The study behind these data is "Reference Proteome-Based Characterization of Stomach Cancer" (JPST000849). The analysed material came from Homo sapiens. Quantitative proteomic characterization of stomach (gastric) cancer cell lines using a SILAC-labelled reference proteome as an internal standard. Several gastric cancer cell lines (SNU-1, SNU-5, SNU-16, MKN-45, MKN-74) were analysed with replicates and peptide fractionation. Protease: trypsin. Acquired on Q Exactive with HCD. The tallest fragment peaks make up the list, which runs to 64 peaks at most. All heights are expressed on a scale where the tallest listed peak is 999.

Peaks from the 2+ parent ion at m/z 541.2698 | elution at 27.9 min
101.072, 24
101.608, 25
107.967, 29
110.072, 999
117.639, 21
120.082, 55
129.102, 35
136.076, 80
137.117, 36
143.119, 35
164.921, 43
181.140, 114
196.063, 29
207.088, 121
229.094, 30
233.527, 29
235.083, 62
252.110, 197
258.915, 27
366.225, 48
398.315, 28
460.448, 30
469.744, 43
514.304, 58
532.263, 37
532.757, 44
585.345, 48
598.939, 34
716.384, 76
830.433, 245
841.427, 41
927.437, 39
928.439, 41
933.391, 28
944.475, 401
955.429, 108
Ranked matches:
- HNNMASFVR(+6) 99%
Modifications: a heavy SILAC label on R9 | Molecular formula: C39[13C]6H70N16O13S | Precursor mass error: +1.9 ppm | Explained intensity: 73% | Cleavages seen: 6 of 8 | Neutral mass: 1080.525 Da | Stretches of unproven order: S6-V8
Labelled peaks:
y1+	181.140
y4+	514.304
y5+	585.345
y6+	716.384
y7+	830.433
y8+	944.475
b2+	252.110
y8-NH3+	927.437
b2-NH3+	235.083
precursor-H2O++	532.263
precursor-NH3++	532.757
int NN	229.094
imm H	110.072
imm F	120.082
y8-NH3+ isotope	928.439